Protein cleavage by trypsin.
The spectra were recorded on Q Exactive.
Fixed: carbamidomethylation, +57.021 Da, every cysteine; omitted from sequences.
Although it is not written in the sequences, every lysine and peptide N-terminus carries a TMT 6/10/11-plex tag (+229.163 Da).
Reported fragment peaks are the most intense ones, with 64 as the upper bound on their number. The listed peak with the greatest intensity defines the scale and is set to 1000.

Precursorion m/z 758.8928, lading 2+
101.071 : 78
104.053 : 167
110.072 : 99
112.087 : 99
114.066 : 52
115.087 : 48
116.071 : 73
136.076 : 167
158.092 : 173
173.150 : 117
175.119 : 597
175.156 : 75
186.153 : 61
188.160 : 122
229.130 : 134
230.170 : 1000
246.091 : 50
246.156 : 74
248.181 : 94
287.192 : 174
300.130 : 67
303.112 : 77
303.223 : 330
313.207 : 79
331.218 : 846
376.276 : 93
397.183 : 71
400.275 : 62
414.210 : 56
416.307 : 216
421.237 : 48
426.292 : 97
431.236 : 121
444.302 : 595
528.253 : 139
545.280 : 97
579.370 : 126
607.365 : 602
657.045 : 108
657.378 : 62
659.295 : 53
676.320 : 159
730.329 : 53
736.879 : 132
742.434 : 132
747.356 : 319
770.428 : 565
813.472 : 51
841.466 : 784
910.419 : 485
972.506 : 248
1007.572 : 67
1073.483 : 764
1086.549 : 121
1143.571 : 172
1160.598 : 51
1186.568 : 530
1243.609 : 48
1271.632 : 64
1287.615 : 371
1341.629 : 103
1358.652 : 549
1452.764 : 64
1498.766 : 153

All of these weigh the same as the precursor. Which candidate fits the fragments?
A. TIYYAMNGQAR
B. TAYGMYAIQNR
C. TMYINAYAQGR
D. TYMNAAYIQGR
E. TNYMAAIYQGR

A
The number of matched b and y ions is 18 for A, 3 for B, 5 for C, 3 for D and 3 for E.

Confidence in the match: high
Peaks accounted for: 175.119 is y1 +R | 246.156 is y2 +A | 431.236 is y4 +GQ | 545.280 is y5 +N | 676.320 is y6 +M | 747.356 is y7 +A | 910.419 is y8 +Y | 1073.483 is y9 +Y | 1186.568 is y10 +I | 331.218 is b1 +T | 444.302 is b2 +I | 607.365 is b3 +Y | 770.428 is b4 +Y | 841.466 is b5 +A | 972.506 is b6 +M | 1086.549 is b7 +N | 1143.571 is b8 +G | 1271.632 is b9 +Q | 158.092 is y1-NH3 | 229.130 is y2-NH3 | 414.210 is y4-NH3 | 528.253 is y5-NH3 | 659.295 is y6-NH3 | 730.329 is y7-NH3 | 426.292 is b2-H2O | 303.223 is a1 | 416.307 is a2 | 579.370 is a3 | 742.434 is a4 | 813.472 is a5 | 246.091 is internal-MN | 300.130 is internal-NGQ | 303.112 is internal-MNG | 101.071 is imm Q | 104.053 is imm M | 112.087 is imm R-NH3 | 136.076 is imm Y | 230.170 is tag ion